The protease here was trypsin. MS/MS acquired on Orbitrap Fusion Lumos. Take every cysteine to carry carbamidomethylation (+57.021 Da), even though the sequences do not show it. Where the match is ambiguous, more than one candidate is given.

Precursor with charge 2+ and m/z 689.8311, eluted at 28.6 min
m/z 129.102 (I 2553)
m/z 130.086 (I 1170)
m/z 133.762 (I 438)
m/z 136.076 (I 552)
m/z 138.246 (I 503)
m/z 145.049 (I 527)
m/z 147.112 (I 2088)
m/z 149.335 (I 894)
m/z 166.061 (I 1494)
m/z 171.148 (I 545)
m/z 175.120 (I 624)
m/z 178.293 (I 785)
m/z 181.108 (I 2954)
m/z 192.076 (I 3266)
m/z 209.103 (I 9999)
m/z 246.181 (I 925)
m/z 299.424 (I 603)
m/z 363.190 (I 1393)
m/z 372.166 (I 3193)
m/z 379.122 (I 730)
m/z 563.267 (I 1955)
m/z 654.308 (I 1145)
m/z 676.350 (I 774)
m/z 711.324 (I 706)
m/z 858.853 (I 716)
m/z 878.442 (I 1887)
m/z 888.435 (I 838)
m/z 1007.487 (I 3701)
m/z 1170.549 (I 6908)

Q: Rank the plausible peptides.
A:
1. AHYETTLAESEK, confident, 99%

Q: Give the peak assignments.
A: b2 = 209.103, y10 = 1170.549, y9 = 1007.487, b3 = 372.166, a2 = 181.108, y1-H2O = 129.102, y1 = 147.112, y5 = 563.267, y8 = 878.442, y3 = 363.190, y1-NH3 = 130.086, y11++ = 654.308, y6 = 676.350, immonium Y = 136.076